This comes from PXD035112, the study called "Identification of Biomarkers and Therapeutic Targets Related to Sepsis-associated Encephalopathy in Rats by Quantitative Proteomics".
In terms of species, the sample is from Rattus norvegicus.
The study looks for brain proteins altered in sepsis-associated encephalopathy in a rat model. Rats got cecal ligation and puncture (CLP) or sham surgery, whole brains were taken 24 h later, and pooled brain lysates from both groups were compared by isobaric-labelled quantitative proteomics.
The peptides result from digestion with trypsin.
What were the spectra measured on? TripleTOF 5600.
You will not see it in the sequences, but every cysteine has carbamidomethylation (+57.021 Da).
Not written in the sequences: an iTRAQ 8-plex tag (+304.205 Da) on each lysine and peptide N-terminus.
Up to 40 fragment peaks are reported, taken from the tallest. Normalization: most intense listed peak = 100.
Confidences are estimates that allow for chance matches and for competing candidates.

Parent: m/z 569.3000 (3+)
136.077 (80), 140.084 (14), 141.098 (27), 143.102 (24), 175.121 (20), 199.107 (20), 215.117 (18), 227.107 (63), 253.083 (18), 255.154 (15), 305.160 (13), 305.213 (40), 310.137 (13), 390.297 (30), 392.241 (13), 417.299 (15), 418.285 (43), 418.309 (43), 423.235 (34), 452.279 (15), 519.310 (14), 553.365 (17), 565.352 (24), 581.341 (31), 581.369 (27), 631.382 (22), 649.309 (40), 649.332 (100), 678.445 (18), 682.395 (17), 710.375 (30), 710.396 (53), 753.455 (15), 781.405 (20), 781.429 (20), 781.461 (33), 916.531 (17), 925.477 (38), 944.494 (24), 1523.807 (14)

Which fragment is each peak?
immonium Y 136.077, y1 175.121, y2-NH3 305.160, tag ion 305.213, a1 390.297, y3 423.235, a2 553.365, b2 581.369, y5 649.332, a3 682.395, b3 710.396, b4 781.429, y7 925.477, b5 944.494

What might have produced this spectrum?
LYEAYLPETFR 0.99

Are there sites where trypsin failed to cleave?
None were missed.

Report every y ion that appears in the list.
y1, y3, y5 and y7.

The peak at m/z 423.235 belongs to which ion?
m/z 423.235 is due to y3, that is, the last 3 residues (TFR), charge 1+.

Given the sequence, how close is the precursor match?
Using the theoretical m/z of 569.3083, one obtains an error of -14.5 ppm.